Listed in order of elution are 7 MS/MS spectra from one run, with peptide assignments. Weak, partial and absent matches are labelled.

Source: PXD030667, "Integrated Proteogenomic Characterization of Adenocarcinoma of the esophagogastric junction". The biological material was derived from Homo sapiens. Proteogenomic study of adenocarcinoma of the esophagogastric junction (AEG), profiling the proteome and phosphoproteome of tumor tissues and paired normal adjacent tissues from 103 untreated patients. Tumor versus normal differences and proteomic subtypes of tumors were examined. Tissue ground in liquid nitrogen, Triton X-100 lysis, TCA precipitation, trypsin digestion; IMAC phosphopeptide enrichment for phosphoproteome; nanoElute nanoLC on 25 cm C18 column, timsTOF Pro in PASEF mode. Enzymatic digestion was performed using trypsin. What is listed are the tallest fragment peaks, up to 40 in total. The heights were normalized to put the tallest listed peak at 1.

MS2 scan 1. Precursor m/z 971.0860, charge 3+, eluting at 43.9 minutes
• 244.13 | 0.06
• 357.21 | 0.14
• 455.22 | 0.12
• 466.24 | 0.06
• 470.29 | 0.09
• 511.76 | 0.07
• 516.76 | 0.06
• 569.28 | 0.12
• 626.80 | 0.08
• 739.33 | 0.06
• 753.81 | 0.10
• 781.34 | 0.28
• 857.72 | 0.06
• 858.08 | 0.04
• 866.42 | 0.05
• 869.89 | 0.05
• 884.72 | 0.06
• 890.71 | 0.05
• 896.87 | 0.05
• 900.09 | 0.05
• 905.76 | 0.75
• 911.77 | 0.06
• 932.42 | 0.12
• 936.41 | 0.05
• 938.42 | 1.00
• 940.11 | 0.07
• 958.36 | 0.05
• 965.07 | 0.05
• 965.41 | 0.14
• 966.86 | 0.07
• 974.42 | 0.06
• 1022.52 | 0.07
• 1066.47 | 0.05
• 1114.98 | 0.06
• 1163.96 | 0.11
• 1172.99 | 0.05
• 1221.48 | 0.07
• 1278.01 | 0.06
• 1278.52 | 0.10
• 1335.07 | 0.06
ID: GSVILDSGHLS[Phospho]TASSS[Phospho]DDLKGEEGSFR (outside chance); GSVILDSGHLS[Phospho]TASS[Phospho]SDDLKGEEGSFR (outside chance); GSVILDSGHLSTAS[Phospho]SS[Phospho]DDLKGEEGSFR (outside chance); GSVILDSGHLSTAS[Phospho]S[Phospho]SDDLKGEEGSFR (outside chance)
Assigned peaks for the leading candidate:
• 244.13 | 0.06 "b3"
• 357.21 | 0.14 "b4"
• 455.22 | 0.12 "y8++"
• 466.24 | 0.06 "y4"
• 470.29 | 0.09 "b5"
• 511.76 | 0.07 "y9++"
• 516.76 | 0.06 "unassigned"
• 569.28 | 0.12 "y10++"
• 626.80 | 0.08 "y11++"
• 739.33 | 0.06 "unassigned"
• 753.81 | 0.10 "y13++"
• 781.34 | 0.28 "y7"
• 857.72 | 0.06 "unassigned"
• 858.08 | 0.04 "unassigned"
• 866.42 | 0.05 "b9"
• 869.89 | 0.05 "unassigned"
• 884.72 | 0.06 "unassigned"
• 890.71 | 0.05 "unassigned"
• 896.87 | 0.05 "unassigned"
• 900.09 | 0.05 "unassigned"
• 905.76 | 0.75 "unassigned"
• 911.77 | 0.06 "unassigned"
• 932.42 | 0.12 "unassigned"
• 936.41 | 0.05 "unassigned"
• 938.42 | 1.00 "precursor-H3PO4+++"
• 940.11 | 0.07 "unassigned"
• 958.36 | 0.05 "y17-NH3++"
• 965.07 | 0.05 "precursor-H2O+++"
• 965.41 | 0.14 "precursor-NH3+++"
• 966.86 | 0.07 "y17++"
• 974.42 | 0.06 "y18-H3PO4++"
• 1022.52 | 0.07 "y9"
• 1066.47 | 0.05 "unassigned"
• 1114.98 | 0.06 "y21-H3PO4++"
• 1163.96 | 0.11 "y21++"
• 1172.99 | 0.05 "unassigned"
• 1221.48 | 0.07 "y22++"
• 1278.01 | 0.06 "y23++"
• 1278.52 | 0.10 "unassigned"
• 1335.07 | 0.06 "unassigned"

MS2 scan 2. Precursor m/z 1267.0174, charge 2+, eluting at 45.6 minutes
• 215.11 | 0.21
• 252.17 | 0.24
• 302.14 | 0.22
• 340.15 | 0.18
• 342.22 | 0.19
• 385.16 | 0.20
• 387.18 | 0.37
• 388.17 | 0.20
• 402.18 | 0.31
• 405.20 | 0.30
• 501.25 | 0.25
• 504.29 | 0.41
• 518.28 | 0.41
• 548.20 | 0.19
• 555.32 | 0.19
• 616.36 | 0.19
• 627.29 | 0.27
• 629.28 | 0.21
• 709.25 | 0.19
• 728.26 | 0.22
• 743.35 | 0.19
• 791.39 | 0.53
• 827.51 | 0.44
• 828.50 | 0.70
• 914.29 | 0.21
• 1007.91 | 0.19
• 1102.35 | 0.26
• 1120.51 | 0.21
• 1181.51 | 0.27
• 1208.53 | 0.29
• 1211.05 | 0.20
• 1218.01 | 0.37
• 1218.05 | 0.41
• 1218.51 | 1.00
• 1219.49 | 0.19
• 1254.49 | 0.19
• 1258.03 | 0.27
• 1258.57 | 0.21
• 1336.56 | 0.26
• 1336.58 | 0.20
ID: HYTVGS[Phospho]YDSFDTSSDC[Carbamidomethyl]IIEEK (favoured); HYTVGSYDS[Phospho]FDTSSDC[Carbamidomethyl]IIEEK (outside chance)
From protein: SH3 and multiple ankyrin repeat domains protein 2 (SHANK2, Q9UPX8)
Assigned peaks for the leading candidate:
• 215.11 | 0.21 "unassigned"
• 252.17 | 0.24 "unassigned"
• 302.14 | 0.22 "unassigned"
• 340.15 | 0.18 "unassigned"
• 342.22 | 0.19 "unassigned"
• 385.16 | 0.20 "unassigned"
• 387.18 | 0.37 "y3-H2O"
• 388.17 | 0.20 "y3-NH3"
• 402.18 | 0.31 "b3"
• 405.20 | 0.30 "y3"
• 501.25 | 0.25 "b4"
• 504.29 | 0.41 "unassigned"
• 518.28 | 0.41 "y4"
• 548.20 | 0.19 "unassigned"
• 555.32 | 0.19 "unassigned"
• 616.36 | 0.19 "unassigned"
• 627.29 | 0.27 "b6-H3PO4"
• 629.28 | 0.21 "unassigned"
• 709.25 | 0.19 "unassigned"
• 728.26 | 0.22 "unassigned"
• 743.35 | 0.19 "unassigned"
• 791.39 | 0.53 "y6"
• 827.51 | 0.44 "unassigned"
• 828.50 | 0.70 "unassigned"
• 914.29 | 0.21 "unassigned"
• 1007.91 | 0.19 "unassigned"
• 1102.35 | 0.26 "unassigned"
• 1120.51 | 0.21 "unassigned"
• 1181.51 | 0.27 "y10"
• 1208.53 | 0.29 "unassigned"
• 1211.05 | 0.20 "unassigned"
• 1218.01 | 0.37 "precursor-H3PO4++"
• 1218.05 | 0.41 "unassigned"
• 1218.51 | 1.00 "precursor-H3PO4++ iso1"
• 1219.49 | 0.19 "unassigned"
• 1254.49 | 0.19 "b11-H3PO4"
• 1258.03 | 0.27 "unassigned"
• 1258.57 | 0.21 "unassigned"
• 1336.56 | 0.26 "unassigned"
• 1336.58 | 0.20 "unassigned"

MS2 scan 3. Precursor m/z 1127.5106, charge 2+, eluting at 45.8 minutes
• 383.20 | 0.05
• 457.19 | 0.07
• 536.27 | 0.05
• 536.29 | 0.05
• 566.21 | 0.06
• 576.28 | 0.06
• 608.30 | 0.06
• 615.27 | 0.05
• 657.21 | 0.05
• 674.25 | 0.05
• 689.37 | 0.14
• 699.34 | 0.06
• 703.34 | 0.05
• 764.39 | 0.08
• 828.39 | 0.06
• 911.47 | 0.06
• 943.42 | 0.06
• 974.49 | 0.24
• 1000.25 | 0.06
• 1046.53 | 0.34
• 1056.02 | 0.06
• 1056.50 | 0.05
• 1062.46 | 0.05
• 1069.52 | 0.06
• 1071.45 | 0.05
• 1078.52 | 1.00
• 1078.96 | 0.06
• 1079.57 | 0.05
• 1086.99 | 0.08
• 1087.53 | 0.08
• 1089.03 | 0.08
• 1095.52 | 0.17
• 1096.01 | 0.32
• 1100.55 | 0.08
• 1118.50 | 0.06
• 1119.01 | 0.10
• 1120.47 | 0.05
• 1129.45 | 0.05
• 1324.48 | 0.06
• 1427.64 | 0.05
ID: [Gln->pyro-Glu]-QRPVPQPSSAS[Phospho]LDEYTLM[Oxidation]R (uncertain); [Gln->pyro-Glu]-QRPVPQPSS[Phospho]ASLDEYTLM[Oxidation]R (outside chance); [Gln->pyro-Glu]-QRPVPQPS[Phospho]SASLDEYTLM[Oxidation]R (outside chance)
From protein: Insulin receptor substrate 2 (IRS2, Q9Y4H2)
Assigned peaks for the leading candidate:
• 383.20 | 0.05 "unassigned"
• 457.19 | 0.07 "unassigned"
• 536.27 | 0.05 "unassigned"
• 536.29 | 0.05 "y4"
• 566.21 | 0.06 "unassigned"
• 576.28 | 0.06 "unassigned"
• 608.30 | 0.06 "unassigned"
• 615.27 | 0.05 "unassigned"
• 657.21 | 0.05 "unassigned"
• 674.25 | 0.05 "unassigned"
• 689.37 | 0.14 "b6"
• 699.34 | 0.06 "y5"
• 703.34 | 0.05 "unassigned"
• 764.39 | 0.08 "y6-CH4SO"
• 828.39 | 0.06 "y6"
• 911.47 | 0.06 "unassigned"
• 943.42 | 0.06 "y7"
• 974.49 | 0.24 "unassigned"
• 1000.25 | 0.06 "unassigned"
• 1046.53 | 0.34 "unassigned"
• 1056.02 | 0.06 "unassigned"
• 1056.50 | 0.05 "y8"
• 1062.46 | 0.05 "unassigned"
• 1069.52 | 0.06 "unassigned"
• 1071.45 | 0.05 "unassigned"
• 1078.52 | 1.00 "precursor-H3PO4++"
• 1078.96 | 0.06 "unassigned"
• 1079.57 | 0.05 "unassigned"
• 1086.99 | 0.08 "unassigned"
• 1087.53 | 0.08 "unassigned"
• 1089.03 | 0.08 "unassigned"
• 1095.52 | 0.17 "unassigned"
• 1096.01 | 0.32 "unassigned"
• 1100.55 | 0.08 "b11-H3PO4"
• 1118.50 | 0.06 "precursor-H2O++"
• 1119.01 | 0.10 "precursor-NH3++"
• 1120.47 | 0.05 "unassigned"
• 1129.45 | 0.05 "unassigned"
• 1324.48 | 0.06 "unassigned"
• 1427.64 | 0.05 "unassigned"

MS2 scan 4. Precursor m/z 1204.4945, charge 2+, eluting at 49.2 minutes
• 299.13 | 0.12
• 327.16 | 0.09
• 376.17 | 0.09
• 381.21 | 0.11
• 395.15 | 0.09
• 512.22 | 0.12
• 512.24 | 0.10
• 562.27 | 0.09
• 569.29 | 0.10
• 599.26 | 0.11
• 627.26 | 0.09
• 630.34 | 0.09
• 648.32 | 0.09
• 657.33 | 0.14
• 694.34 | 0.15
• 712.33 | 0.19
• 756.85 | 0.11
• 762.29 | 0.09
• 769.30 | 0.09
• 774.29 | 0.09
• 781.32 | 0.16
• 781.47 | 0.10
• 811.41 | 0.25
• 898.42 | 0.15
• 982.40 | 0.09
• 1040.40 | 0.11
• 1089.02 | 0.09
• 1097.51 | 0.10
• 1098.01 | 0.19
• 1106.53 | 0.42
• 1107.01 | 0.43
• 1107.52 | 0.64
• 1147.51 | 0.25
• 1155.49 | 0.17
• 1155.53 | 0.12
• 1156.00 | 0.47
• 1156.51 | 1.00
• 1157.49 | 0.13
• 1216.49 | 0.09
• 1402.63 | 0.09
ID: HGSMVSLVS[Phospho]GASGYSATS[Phospho]TSSFK (outside chance); HGSMVSLVSGASGYS[Phospho]ATS[Phospho]TSSFK (outside chance); HGSMVSLVSGAS[Phospho]GYSATS[Phospho]TSSFK (outside chance); HGSMVSLVS[Phospho]GASGYSAT[Phospho]STSSFK (outside chance)
Assigned peaks for the leading candidate:
• 299.13 | 0.12 "unassigned"
• 327.16 | 0.09 "unassigned"
• 376.17 | 0.09 "unassigned"
• 381.21 | 0.11 "y3"
• 395.15 | 0.09 "b4-H2O"
• 512.22 | 0.12 "b5"
• 512.24 | 0.10 "unassigned"
• 562.27 | 0.09 "unassigned"
• 569.29 | 0.10 "y5"
• 599.26 | 0.11 "b6"
• 627.26 | 0.09 "unassigned"
• 630.34 | 0.09 "unassigned"
• 648.32 | 0.09 "unassigned"
• 657.33 | 0.14 "unassigned"
• 694.34 | 0.15 "b7-H2O"
• 712.33 | 0.19 "b7"
• 756.85 | 0.11 "unassigned"
• 762.29 | 0.09 "unassigned"
• 769.30 | 0.09 "unassigned"
• 774.29 | 0.09 "unassigned"
• 781.32 | 0.16 "unassigned"
• 781.47 | 0.10 "unassigned"
• 811.41 | 0.25 "b8"
• 898.42 | 0.15 "unassigned"
• 982.40 | 0.09 "unassigned"
• 1040.40 | 0.11 "unassigned"
• 1089.02 | 0.09 "unassigned"
• 1097.51 | 0.10 "unassigned"
• 1098.01 | 0.19 "unassigned"
• 1106.53 | 0.42 "unassigned"
• 1107.01 | 0.43 "unassigned"
• 1107.52 | 0.64 "unassigned"
• 1147.51 | 0.25 "unassigned"
• 1155.49 | 0.17 "precursor-H3PO4++"
• 1155.53 | 0.12 "unassigned"
• 1156.00 | 0.47 "unassigned"
• 1156.51 | 1.00 "unassigned"
• 1157.49 | 0.13 "unassigned"
• 1216.49 | 0.09 "unassigned"
• 1402.63 | 0.09 "b15-H3PO4"

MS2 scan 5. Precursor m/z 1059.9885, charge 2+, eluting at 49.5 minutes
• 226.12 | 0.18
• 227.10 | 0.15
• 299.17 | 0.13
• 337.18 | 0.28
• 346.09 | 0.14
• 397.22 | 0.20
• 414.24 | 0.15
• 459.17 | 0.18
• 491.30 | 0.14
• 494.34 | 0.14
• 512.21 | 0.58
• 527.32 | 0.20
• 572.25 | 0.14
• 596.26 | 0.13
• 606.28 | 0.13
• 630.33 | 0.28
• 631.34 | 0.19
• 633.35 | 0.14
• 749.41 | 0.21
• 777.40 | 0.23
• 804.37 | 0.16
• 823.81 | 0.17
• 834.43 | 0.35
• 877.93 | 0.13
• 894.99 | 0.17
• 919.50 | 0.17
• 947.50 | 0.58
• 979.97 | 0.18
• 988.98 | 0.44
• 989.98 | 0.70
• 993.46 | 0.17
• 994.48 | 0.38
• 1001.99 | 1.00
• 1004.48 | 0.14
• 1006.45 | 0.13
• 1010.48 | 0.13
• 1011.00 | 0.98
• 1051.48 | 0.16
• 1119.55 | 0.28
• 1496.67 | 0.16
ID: RYPNVFGIGDC[Carbamidomethyl]TNLPTS[Phospho]K (probable); RYPNVFGIGDC[Carbamidomethyl]TNLPT[Phospho]SK (outside chance)
Modified residues: carbamidomethylation on C11 and phosphorylation on S17
Bonds covered: 6 of 17
From protein: Sulfide:quinone oxidoreductase, mitochondrial (SQOR, Q9Y6N5)
Order taken from the database: R1-V5, G9-D10, C11-L14, P15-K18
Assigned peaks for the leading candidate:
• 226.12 | 0.18 "unassigned"
• 227.10 | 0.15 "unassigned"
• 299.17 | 0.13 "unassigned"
• 337.18 | 0.28 "unassigned"
• 346.09 | 0.14 "unassigned"
• 397.22 | 0.20 "unassigned"
• 414.24 | 0.15 "y4-H3PO4"
• 459.17 | 0.18 "unassigned"
• 491.30 | 0.14 "unassigned"
• 494.34 | 0.14 "unassigned"
• 512.21 | 0.58 "y4"
• 527.32 | 0.20 "y5-H3PO4"
• 572.25 | 0.14 "unassigned"
• 596.26 | 0.13 "unassigned"
• 606.28 | 0.13 "unassigned"
• 630.33 | 0.28 "b5"
• 631.34 | 0.19 "unassigned"
• 633.35 | 0.14 "unassigned"
• 749.41 | 0.21 "unassigned"
• 777.40 | 0.23 "b6"
• 804.37 | 0.16 "b14++"
• 823.81 | 0.17 "unassigned"
• 834.43 | 0.35 "b7"
• 877.93 | 0.13 "unassigned"
• 894.99 | 0.17 "unassigned"
• 919.50 | 0.17 "a8"
• 947.50 | 0.58 "b8"
• 979.97 | 0.18 "unassigned"
• 988.98 | 0.44 "unassigned"
• 989.98 | 0.70 "unassigned"
• 993.46 | 0.17 "unassigned"
• 994.48 | 0.38 "unassigned"
• 1001.99 | 1.00 "unassigned"
• 1004.48 | 0.14 "unassigned"
• 1006.45 | 0.13 "unassigned"
• 1010.48 | 0.13 "unassigned"
• 1011.00 | 0.98 "precursor-H3PO4++"
• 1051.48 | 0.16 "precursor-NH3++"
• 1119.55 | 0.28 "b10"
• 1496.67 | 0.16 "unassigned"

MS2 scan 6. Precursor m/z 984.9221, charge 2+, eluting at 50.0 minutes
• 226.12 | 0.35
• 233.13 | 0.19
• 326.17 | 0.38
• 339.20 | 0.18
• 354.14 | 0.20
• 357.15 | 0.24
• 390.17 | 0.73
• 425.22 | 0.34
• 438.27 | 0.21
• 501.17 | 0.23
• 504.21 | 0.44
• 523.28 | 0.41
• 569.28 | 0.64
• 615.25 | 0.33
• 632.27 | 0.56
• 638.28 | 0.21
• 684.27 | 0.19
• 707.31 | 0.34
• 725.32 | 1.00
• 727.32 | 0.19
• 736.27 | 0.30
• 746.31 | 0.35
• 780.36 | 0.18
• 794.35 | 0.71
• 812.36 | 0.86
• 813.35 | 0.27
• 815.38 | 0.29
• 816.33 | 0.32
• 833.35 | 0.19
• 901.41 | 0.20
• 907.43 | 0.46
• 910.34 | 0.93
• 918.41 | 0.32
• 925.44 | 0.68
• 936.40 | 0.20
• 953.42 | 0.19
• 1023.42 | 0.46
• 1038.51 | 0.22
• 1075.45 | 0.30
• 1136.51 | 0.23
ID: M[Oxidation]LENQNSLLSSS[Phospho]SGMFK (probable); M[Oxidation]LENQNSLLSSSS[Phospho]GMFK (outside chance)
Modified residues: oxidation on M1 and phosphorylation on S12
Bonds covered: 10 of 16
From protein: Monocarboxylate transporter 10 (SLC16A10, Q8TF71)
Order taken from the database: M1-E3, S13-G14, M15-K17
Assigned peaks for the leading candidate:
• 226.12 | 0.35 "unassigned"
• 233.13 | 0.19 "a2"
• 326.17 | 0.38 "b3-CH4SO"
• 339.20 | 0.18 "unassigned"
• 354.14 | 0.20 "unassigned"
• 357.15 | 0.24 "int(NQN)"
• 390.17 | 0.73 "b3"
• 425.22 | 0.34 "y3"
• 438.27 | 0.21 "unassigned"
• 501.17 | 0.23 "unassigned"
• 504.21 | 0.44 "b4"
• 523.28 | 0.41 "unassigned"
• 569.28 | 0.64 "y5"
• 615.25 | 0.33 "b5-NH3"
• 632.27 | 0.56 "b5"
• 638.28 | 0.21 "y6-H3PO4"
• 684.27 | 0.19 "unassigned"
• 707.31 | 0.34 "unassigned"
• 725.32 | 1.00 "y7-H3PO4"
• 727.32 | 0.19 "unassigned"
• 736.27 | 0.30 "y6"
• 746.31 | 0.35 "b6"
• 780.36 | 0.18 "unassigned"
• 794.35 | 0.71 "unassigned"
• 812.36 | 0.86 "y8-H3PO4"
• 813.35 | 0.27 "unassigned"
• 815.38 | 0.29 "unassigned"
• 816.33 | 0.32 "b7-NH3"
• 833.35 | 0.19 "b7"
• 901.41 | 0.20 "unassigned"
• 907.43 | 0.46 "unassigned"
• 910.34 | 0.93 "y8"
• 918.41 | 0.32 "unassigned"
• 925.44 | 0.68 "y9-H3PO4"
• 936.40 | 0.20 "unassigned"
• 953.42 | 0.19 "unassigned"
• 1023.42 | 0.46 "y9"
• 1038.51 | 0.22 "y10-H3PO4"
• 1075.45 | 0.30 "unassigned"
• 1136.51 | 0.23 "y10"

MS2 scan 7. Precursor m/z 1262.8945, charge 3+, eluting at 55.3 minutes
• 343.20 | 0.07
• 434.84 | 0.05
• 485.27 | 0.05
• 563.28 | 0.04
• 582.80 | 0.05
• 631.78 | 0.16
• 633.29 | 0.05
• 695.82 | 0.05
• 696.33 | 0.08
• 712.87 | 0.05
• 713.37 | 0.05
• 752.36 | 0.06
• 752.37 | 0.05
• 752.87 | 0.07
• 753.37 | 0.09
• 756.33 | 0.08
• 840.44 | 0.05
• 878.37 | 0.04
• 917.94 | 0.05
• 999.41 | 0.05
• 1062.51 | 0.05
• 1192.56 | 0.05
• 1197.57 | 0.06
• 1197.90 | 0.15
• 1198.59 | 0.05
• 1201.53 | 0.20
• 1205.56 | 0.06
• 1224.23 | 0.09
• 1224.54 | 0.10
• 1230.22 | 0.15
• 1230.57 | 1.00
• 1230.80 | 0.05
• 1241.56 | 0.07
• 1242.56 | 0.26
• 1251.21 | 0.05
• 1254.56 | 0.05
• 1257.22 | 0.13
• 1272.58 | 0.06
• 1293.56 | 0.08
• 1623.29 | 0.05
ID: HNLFEDNM[Oxidation]ALPSES[Phospho]VSSLTDLKPPTGSNQAS[Phospho]PAR (outside chance); HNLFEDNM[Oxidation]ALPS[Phospho]ESVSSLTDLKPPTGSNQAS[Phospho]PAR (outside chance); HNLFEDNM[Oxidation]ALPSESVS[Phospho]SLTDLKPPTGSNQAS[Phospho]PAR (outside chance); HNLFEDNM[Oxidation]ALPSESVSS[Phospho]LTDLKPPTGSNQAS[Phospho]PAR (outside chance)
Assigned peaks for the leading candidate:
• 343.20 | 0.07 "y3"
• 434.84 | 0.05 "unassigned"
• 485.27 | 0.05 "unassigned"
• 563.28 | 0.04 "unassigned"
• 582.80 | 0.05 "unassigned"
• 631.78 | 0.16 "y12++"
• 633.29 | 0.05 "unassigned"
• 695.82 | 0.05 "y13++"
• 696.33 | 0.08 "y13++ iso1"
• 712.87 | 0.05 "unassigned"
• 713.37 | 0.05 "unassigned"
• 752.36 | 0.06 "unassigned"
• 752.37 | 0.05 "y14++"
• 752.87 | 0.07 "y14++ iso1"
• 753.37 | 0.09 "y14++ iso2"
• 756.33 | 0.08 "b6"
• 840.44 | 0.05 "unassigned"
• 878.37 | 0.04 "unassigned"
• 917.94 | 0.05 "unassigned"
• 999.41 | 0.05 "b8-H2O"
• 1062.51 | 0.05 "unassigned"
• 1192.56 | 0.05 "unassigned"
• 1197.57 | 0.06 "unassigned"
• 1197.90 | 0.15 "unassigned"
• 1198.59 | 0.05 "unassigned"
• 1201.53 | 0.20 "b10"
• 1205.56 | 0.06 "unassigned"
• 1224.23 | 0.09 "unassigned"
• 1224.54 | 0.10 "unassigned"
• 1230.22 | 0.15 "precursor-H3PO4+++"
• 1230.57 | 1.00 "unassigned"
• 1230.80 | 0.05 "unassigned"
• 1241.56 | 0.07 "precursor-CH4SO+++"
• 1242.56 | 0.26 "unassigned"
• 1251.21 | 0.05 "unassigned"
• 1254.56 | 0.05 "b22-NH3++"
• 1257.22 | 0.13 "precursor-NH3+++"
• 1272.58 | 0.06 "unassigned"
• 1293.56 | 0.08 "y24++"
• 1623.29 | 0.05 "unassigned"